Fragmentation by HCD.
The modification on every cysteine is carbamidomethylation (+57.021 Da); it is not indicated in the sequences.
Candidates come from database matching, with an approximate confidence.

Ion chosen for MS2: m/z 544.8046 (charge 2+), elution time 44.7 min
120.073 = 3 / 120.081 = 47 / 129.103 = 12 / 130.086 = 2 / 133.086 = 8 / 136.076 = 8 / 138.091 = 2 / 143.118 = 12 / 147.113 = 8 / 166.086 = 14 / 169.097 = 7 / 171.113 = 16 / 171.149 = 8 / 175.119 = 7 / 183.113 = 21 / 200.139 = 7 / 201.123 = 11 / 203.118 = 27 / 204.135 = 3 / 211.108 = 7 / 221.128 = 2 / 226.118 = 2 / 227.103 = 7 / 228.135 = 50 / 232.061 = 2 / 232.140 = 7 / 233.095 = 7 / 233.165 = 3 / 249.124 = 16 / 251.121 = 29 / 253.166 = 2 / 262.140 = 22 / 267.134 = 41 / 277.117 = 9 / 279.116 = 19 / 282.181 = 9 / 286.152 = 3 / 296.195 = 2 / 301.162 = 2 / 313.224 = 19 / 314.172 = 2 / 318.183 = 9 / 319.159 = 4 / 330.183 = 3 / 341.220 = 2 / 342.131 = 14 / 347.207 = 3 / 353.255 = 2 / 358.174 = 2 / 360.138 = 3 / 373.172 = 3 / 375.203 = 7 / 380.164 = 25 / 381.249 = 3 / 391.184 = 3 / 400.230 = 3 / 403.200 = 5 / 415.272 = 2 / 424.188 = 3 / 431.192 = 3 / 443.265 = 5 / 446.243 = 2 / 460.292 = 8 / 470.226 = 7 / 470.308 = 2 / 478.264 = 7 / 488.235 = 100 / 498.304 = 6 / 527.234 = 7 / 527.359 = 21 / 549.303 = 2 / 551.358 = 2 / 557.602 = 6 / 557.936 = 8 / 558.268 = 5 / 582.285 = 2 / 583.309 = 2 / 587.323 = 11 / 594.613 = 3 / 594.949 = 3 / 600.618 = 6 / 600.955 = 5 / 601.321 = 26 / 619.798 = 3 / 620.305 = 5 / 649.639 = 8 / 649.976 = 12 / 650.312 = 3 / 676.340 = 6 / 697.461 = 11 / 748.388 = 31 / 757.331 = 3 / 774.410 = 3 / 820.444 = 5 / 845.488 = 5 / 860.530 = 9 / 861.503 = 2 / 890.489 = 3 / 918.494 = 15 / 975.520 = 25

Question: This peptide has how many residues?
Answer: The peptide has 10 residues.

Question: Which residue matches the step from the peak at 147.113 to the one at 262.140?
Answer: The gap comes to 115.027. The residue that fits is aspartate (D), residue mass 115.027.

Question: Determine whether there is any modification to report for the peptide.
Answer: No reportable modification.

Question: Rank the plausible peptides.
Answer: {"LGGLFLPEDK": "99%"}

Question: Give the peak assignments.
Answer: 120.081 imm. F, 129.103 y(1)-H2O, 130.086 y(1)-NH3, 143.118 a(2), 147.113 y(1), 171.113 b(2), 200.139 a(3), 228.135 b(3), 262.140 y(2), 301.162 y(5)^2, 313.224 a(4), 318.183 GLF internal, 341.220 b(4), 342.131 PED internal, 373.172 y(3)-H2O, 375.203 GGLF internal, 391.184 y(3), 470.226 y(4)-H2O, 488.235 y(4), 583.309 y(5)-H2O, 601.321 y(5), 748.388 y(6), 918.494 y(8), 975.520 y(9)

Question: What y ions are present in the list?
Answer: y1, y2, y3, y4, y5, y6, y8 and y9.

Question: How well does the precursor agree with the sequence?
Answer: The calculated m/z is 544.8030, so the error is +3.0 ppm.

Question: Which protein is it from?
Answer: Rab11 family-interacting protein 4 (RAB11FIP4, Q86YS3), residues 179 to 188.

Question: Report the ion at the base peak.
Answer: The peak at m/z 488.235 is assigned to y(4), which represents the last 4 residues (PEDK), charge 1+.